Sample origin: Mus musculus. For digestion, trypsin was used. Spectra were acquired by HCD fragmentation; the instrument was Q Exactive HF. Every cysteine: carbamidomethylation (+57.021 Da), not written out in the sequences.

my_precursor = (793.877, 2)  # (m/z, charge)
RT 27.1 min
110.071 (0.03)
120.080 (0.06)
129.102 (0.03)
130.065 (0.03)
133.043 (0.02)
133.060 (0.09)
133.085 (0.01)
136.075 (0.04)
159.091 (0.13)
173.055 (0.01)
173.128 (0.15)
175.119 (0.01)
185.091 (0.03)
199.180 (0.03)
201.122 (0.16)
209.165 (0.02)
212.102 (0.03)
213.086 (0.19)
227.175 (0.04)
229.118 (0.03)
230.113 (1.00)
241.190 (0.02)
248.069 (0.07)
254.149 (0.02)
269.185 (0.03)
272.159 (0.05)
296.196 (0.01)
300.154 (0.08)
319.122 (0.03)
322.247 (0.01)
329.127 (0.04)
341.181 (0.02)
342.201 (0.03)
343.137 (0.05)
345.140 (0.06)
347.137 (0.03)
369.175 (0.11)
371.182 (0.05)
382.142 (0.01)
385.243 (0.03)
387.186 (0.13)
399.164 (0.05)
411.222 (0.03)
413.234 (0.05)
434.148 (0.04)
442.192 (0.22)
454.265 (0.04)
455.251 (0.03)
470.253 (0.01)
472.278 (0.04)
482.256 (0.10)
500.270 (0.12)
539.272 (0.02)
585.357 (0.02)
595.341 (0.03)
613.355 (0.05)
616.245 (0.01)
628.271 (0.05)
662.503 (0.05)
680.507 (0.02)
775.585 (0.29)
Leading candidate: SLADLIVSCWPDPN
Confidence: 99%
PTMs: only the fixed ones | Formula: C70H107N17O23S | Theoretical neutral mass: 1585.7446 Da | Intensity explained: 75% | From protein: NACHT, LRR and PYD domains-containing protein 3 (Nlrp3, Q8R4B8) | Location: 267-280 | Organism: Mus musculus
Labelled peaks: 230.113 (y2), 442.192 (y4), 213.086 (y2-NH3), 201.122 (b2), 173.128 (a2), 159.091 (Imm-W), 387.186 (b4), 500.270 (b5), 369.175 (b4-H2O), 482.256 (b5-H2O), 133.060 (y1), 300.154 (int. LAD), 248.069 (int. SC), 345.140 (y3), 628.271 (y5), 272.159 (b3), 399.164 (int. WPD), 613.355 (b6), 329.127 (int. VSC-H2O), 472.278 (a5), 434.148 (int. SCW), 227.175 (int. LI), 229.118 (int. DL), 347.137 (int. VSC), 595.341 (b6-H2O), 199.180 (int. LI-CO), 212.102 (y2-H2O), 342.201 (int. DLI), 585.357 (a6), 133.043 (Imm-C(cam)), 254.149 (b3-H2O)